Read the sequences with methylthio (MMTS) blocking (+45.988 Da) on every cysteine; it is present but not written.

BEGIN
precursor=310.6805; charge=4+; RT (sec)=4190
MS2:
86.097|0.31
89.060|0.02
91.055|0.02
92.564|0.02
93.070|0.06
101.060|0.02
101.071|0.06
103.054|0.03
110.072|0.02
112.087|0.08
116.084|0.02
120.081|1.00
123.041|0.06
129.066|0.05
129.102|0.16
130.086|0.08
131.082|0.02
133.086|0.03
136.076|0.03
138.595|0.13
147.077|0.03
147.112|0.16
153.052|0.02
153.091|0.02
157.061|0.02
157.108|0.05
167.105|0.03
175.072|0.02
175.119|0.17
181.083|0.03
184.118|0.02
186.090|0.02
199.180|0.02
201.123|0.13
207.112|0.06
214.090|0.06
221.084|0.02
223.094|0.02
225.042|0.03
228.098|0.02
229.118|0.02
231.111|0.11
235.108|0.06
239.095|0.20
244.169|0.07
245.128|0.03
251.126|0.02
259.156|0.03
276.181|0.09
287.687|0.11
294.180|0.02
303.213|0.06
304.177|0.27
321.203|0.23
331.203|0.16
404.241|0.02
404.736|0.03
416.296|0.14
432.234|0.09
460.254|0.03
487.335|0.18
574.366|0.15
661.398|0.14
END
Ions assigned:
120.081: imm F
86.097: imm L/I
304.177: b2
487.335: y4
175.119: y1
331.203: y6++
574.366: y5
661.398: y6
416.296: y3
287.687: y5++
432.234: b3
276.181: a2
112.087: imm R-NH3
244.169: y4++
207.112: internal FS-CO
101.071: imm Q
303.213: y2
235.108: internal FS
157.108: y1-H2O
147.077: internal SS-CO
460.254: y8-NH3++
404.736: y7++
404.241: a3
157.061: internal SS-H2O
175.072: internal SS
Rank 1: RFQFSSALKR
Confidence in the match: near certain
Mods: none | Molecular formula: C56H90N18O14 | Precursor error: +3.6 ppm | Bonds covered: 8 of 9 | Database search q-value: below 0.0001 | Taxon: Saccharomyces cerevisiae | Neutral mass: 1238.693 Da

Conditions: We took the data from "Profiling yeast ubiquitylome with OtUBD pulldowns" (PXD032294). This one is from Saccharomyces cerevisiae. Conditions of this sample: material: whole cell lysate, affinity pulldown eluate; medium: YPD; time: mid-exponential phase. Protein cleavage by trypsin. Measured on Q Exactive.